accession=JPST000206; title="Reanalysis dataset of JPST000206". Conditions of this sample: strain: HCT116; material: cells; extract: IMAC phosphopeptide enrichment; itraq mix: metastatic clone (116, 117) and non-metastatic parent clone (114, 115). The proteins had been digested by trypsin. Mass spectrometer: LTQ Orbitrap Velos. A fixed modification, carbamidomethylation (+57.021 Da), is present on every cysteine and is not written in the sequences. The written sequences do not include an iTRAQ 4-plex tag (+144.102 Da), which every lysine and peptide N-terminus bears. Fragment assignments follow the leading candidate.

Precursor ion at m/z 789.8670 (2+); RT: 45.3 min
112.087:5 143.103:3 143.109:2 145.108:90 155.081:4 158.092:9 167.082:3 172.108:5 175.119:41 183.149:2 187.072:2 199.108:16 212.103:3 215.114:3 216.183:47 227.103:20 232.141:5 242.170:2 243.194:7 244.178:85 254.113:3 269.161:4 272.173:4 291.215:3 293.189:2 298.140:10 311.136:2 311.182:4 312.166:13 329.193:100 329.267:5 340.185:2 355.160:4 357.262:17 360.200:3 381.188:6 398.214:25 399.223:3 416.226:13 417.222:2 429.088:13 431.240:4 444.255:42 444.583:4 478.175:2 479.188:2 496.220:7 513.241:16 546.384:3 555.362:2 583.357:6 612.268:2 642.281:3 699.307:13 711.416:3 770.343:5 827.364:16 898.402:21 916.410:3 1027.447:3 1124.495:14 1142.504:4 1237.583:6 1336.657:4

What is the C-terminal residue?
That is arginine (R).

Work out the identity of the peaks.
175.12 -> y(1) +R, 232.14 -> y(2) +G, 329.19 -> y(3) +P, 244.18 -> b(1) +V, 357.26 -> b(2) +L, 583.36 -> b(4) +PE, 711.42 -> b(6) +AG, 158.09 -> y(1)-NH3, 215.11 -> y(2)-NH3, 311.18 -> y(3)-H2O, 312.17 -> y(3)-NH3, 398.21 -> y(4)-H3PO4, 478.18 -> y(4)-H2O, 513.24 -> y(5)-H3PO4, 642.28 -> y(6)-H3PO4, 699.31 -> y(7)-H3PO4, 770.34 -> y(8)-H3PO4, 827.36 -> y(9)-H3PO4, 898.40 -> y(10)-H3PO4, 1027.45 -> y(11)-H3PO4, 1124.50 -> y(12)-H3PO4, 1237.58 -> y(13)-H3PO4, 216.18 -> a(1), 329.27 -> a(2), 555.36 -> a(4), 155.08 -> internal PG, 187.07 -> internal GE, 199.11 -> internal PE-CO, 227.10 -> internal PE, 298.14 -> internal PEA, 340.19 -> internal LPE, 355.16 -> internal PEAG, 112.09 -> imm(R-NH3), 145.11 -> tag ion, 399.22 -> y(4)-H3PO4+i

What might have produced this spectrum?
VLPEAGAGEDS[+79.9663]PGR 99%